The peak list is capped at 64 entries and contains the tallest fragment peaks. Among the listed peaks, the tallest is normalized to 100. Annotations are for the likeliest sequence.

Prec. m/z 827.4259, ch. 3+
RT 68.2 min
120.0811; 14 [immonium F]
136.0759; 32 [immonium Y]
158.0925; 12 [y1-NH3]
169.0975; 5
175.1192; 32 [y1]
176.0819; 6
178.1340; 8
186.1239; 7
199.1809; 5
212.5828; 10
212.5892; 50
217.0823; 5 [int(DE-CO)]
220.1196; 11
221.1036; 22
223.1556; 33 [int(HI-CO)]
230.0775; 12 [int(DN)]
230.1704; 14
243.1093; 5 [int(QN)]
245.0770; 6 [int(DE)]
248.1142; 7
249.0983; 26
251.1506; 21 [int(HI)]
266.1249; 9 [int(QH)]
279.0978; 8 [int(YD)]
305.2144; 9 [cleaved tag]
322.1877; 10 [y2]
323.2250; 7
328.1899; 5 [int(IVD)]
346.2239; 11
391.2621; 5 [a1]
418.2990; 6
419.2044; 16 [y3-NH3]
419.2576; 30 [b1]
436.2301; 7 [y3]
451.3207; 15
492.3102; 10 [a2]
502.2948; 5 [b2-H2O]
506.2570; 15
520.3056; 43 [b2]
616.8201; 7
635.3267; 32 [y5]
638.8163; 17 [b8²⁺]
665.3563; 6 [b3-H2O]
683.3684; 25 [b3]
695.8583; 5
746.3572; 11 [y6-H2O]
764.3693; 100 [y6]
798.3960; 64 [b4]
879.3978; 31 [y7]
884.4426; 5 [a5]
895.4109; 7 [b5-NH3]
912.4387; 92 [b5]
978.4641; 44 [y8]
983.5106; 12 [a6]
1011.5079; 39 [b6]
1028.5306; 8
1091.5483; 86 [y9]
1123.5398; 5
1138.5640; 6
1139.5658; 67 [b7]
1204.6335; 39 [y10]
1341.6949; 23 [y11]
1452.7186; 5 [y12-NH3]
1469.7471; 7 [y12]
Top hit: [+304.2071]-NTYDNVQHIIVDEAQNFR
Match confidence: 0.99
Chemical formula: C102[13C]7H167N29[15N]2O35
Calculated mass: 2479.2416 Da
Matched intensity: 80%
Bond coverage: 16 of 17
Neutral mass: 2479.256 Da
Order taken from the database: A14-Q15

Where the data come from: This one is from Rattus norvegicus. The sample: material: whole brain. The peptides come from proteins digested with trypsin. The instrument was Orbitrap Fusion, and the fragmentation method was HCD.